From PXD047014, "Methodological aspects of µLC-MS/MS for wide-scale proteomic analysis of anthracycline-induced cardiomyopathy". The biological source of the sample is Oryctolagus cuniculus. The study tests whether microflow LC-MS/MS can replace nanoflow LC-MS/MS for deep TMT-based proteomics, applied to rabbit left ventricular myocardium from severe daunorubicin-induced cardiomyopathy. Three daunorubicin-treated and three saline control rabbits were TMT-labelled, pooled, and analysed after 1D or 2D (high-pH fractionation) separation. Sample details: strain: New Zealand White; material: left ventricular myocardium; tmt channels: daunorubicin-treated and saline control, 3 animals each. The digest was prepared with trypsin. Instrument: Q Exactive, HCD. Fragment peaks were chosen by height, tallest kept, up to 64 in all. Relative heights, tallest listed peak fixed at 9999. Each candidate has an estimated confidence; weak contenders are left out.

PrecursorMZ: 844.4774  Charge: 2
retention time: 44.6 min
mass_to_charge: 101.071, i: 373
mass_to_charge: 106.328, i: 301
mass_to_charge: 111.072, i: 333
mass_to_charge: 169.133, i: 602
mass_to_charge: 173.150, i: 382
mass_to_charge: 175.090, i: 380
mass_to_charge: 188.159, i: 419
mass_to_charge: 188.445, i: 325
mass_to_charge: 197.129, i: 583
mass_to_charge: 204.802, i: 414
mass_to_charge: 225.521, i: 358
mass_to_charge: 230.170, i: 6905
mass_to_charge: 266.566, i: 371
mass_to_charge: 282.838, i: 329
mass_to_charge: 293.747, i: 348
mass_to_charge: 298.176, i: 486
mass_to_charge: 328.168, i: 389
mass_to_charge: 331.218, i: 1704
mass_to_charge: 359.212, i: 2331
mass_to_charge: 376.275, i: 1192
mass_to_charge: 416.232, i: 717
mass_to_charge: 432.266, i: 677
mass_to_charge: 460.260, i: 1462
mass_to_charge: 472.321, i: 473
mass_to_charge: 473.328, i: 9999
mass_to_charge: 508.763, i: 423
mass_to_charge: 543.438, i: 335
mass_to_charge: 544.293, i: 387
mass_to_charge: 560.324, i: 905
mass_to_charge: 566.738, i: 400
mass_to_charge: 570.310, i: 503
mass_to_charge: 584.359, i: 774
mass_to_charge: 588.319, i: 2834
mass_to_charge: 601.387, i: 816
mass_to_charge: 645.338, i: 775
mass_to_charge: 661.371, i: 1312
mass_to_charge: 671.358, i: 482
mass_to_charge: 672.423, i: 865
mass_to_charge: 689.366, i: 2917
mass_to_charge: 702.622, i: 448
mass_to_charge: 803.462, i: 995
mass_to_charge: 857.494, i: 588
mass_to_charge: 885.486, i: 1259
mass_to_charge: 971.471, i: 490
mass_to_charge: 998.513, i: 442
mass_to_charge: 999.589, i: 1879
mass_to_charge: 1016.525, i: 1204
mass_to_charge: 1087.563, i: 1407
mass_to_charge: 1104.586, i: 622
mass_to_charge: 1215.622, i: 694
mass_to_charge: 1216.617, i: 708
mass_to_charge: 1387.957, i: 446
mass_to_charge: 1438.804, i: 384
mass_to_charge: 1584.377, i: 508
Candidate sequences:
1. (tmt)-ETQTPVMAQPK(tmt) (prob. 0.99)
PTMs: a TMT 6/10/11-plex tag on the N-terminus and a TMT 6/10/11-plex tag on K11; Mass error: +1.3 ppm; Bond coverage: 9 of 10; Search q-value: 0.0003
Fragment assignments:
mass_to_charge: 101.071, i: 373, annotation: imm Q
mass_to_charge: 106.328, i: 301, annotation: ?
mass_to_charge: 111.072, i: 333, annotation: ?
mass_to_charge: 169.133, i: 602, annotation: internal-PV-CO
mass_to_charge: 173.150, i: 382, annotation: ?
mass_to_charge: 175.090, i: 380, annotation: ?
mass_to_charge: 188.159, i: 419, annotation: ?
mass_to_charge: 188.445, i: 325, annotation: ?
mass_to_charge: 197.129, i: 583, annotation: internal-PV
mass_to_charge: 204.802, i: 414, annotation: ?
mass_to_charge: 225.521, i: 358, annotation: ?
mass_to_charge: 230.170, i: 6905, annotation: tag ion
mass_to_charge: 266.566, i: 371, annotation: ?
mass_to_charge: 282.838, i: 329, annotation: ?
mass_to_charge: 293.747, i: 348, annotation: ?
mass_to_charge: 298.176, i: 486, annotation: internal-TPV
mass_to_charge: 328.168, i: 389, annotation: internal-PVM
mass_to_charge: 331.218, i: 1704, annotation: a1
mass_to_charge: 359.212, i: 2331, annotation: b1
mass_to_charge: 376.275, i: 1192, annotation: y1
mass_to_charge: 416.232, i: 717, annotation: ?
mass_to_charge: 432.266, i: 677, annotation: a2
mass_to_charge: 460.260, i: 1462, annotation: b2
mass_to_charge: 472.321, i: 473, annotation: ?
mass_to_charge: 473.328, i: 9999, annotation: y2
mass_to_charge: 508.763, i: 423, annotation: ?
mass_to_charge: 543.438, i: 335, annotation: ?
mass_to_charge: 544.293, i: 387, annotation: ?
mass_to_charge: 560.324, i: 905, annotation: a3
mass_to_charge: 566.738, i: 400, annotation: ?
mass_to_charge: 570.310, i: 503, annotation: b3-H2O
mass_to_charge: 584.359, i: 774, annotation: y3-NH3
mass_to_charge: 588.319, i: 2834, annotation: b3
mass_to_charge: 601.387, i: 816, annotation: y3
mass_to_charge: 645.338, i: 775, annotation: ?
mass_to_charge: 661.371, i: 1312, annotation: a4
mass_to_charge: 671.358, i: 482, annotation: b4-H2O
mass_to_charge: 672.423, i: 865, annotation: y4
mass_to_charge: 689.366, i: 2917, annotation: b4
mass_to_charge: 702.622, i: 448, annotation: ?
mass_to_charge: 803.462, i: 995, annotation: y5
mass_to_charge: 857.494, i: 588, annotation: a6
mass_to_charge: 885.486, i: 1259, annotation: b6
mass_to_charge: 971.471, i: 490, annotation: ?
mass_to_charge: 998.513, i: 442, annotation: b7-H2O
mass_to_charge: 999.589, i: 1879, annotation: y7
mass_to_charge: 1016.525, i: 1204, annotation: b7
mass_to_charge: 1087.563, i: 1407, annotation: b8
mass_to_charge: 1104.586, i: 622, annotation: ?
mass_to_charge: 1215.622, i: 694, annotation: b9
mass_to_charge: 1216.617, i: 708, annotation: b9 iso1
mass_to_charge: 1387.957, i: 446, annotation: ?
mass_to_charge: 1438.804, i: 384, annotation: ?
mass_to_charge: 1584.377, i: 508, annotation: ?